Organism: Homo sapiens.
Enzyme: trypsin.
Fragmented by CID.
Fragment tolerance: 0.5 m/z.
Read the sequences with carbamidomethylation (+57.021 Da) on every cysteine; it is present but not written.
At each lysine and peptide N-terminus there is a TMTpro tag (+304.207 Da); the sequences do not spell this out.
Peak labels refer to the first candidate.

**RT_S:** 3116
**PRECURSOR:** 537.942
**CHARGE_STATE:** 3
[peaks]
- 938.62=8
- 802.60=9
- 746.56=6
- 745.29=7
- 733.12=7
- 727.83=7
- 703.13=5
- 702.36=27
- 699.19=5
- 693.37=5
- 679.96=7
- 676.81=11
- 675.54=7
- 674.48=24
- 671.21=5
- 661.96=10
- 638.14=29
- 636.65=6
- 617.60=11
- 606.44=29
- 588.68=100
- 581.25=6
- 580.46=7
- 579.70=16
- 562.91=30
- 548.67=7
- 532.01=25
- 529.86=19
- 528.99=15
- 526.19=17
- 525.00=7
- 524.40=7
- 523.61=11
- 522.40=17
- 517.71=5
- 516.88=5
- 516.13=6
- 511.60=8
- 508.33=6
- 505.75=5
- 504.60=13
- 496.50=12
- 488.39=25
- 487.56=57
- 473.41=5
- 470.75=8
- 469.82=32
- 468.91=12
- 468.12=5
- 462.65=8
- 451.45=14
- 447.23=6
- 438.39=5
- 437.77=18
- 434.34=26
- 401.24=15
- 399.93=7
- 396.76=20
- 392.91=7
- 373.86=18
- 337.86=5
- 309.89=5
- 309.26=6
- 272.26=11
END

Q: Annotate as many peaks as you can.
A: 272.26 y2; 401.24 y3; 434.34 b6++; 469.82 b7++; 562.91 b8++; 606.44 b9++; 661.96 b10-H2O++; 674.48 y5; 675.54 y5 iso1; 802.60 y7; 938.62 b7

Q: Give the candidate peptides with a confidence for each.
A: {"AEFSAGAWSEPR": 0.99}

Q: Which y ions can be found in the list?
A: y2, y3, y5 and y7.